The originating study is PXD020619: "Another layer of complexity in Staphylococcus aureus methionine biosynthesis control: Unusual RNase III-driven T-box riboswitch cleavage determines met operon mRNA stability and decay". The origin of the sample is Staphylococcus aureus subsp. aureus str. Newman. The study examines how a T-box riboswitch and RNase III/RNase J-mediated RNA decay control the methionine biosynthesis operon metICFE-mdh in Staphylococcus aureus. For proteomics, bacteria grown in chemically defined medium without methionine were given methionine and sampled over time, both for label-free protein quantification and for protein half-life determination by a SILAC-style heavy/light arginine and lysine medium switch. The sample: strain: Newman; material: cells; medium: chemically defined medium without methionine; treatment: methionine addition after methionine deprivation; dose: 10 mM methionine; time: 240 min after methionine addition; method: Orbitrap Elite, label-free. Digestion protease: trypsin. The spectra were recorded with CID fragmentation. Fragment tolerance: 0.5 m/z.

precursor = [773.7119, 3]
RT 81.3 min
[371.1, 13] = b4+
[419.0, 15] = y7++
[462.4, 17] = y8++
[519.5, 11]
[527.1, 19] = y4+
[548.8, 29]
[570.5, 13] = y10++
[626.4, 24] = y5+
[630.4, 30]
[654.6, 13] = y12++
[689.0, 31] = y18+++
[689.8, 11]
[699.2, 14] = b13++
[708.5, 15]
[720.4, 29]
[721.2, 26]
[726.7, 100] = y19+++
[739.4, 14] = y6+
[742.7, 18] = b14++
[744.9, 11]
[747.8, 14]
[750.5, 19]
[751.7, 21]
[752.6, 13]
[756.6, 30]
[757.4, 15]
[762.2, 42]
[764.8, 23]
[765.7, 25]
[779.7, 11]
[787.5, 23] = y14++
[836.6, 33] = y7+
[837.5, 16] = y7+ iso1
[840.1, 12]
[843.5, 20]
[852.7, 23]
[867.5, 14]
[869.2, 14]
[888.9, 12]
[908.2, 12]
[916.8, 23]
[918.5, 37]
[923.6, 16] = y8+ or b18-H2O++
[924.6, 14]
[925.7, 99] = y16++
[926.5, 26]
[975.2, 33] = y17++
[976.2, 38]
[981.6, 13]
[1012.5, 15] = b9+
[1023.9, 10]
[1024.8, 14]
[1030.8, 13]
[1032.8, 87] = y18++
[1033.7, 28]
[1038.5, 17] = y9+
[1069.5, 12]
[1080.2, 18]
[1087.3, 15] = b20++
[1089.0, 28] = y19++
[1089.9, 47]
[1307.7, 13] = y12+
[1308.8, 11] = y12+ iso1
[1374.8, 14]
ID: AAIDVFEHEPATDSPLVAH[+57.0215]DK (confidence 0.55) or AAIDVFEHEPATDSPLVAHD[+57.0215]K (confidence 0.15)
Neutral mass: 2318.114 Da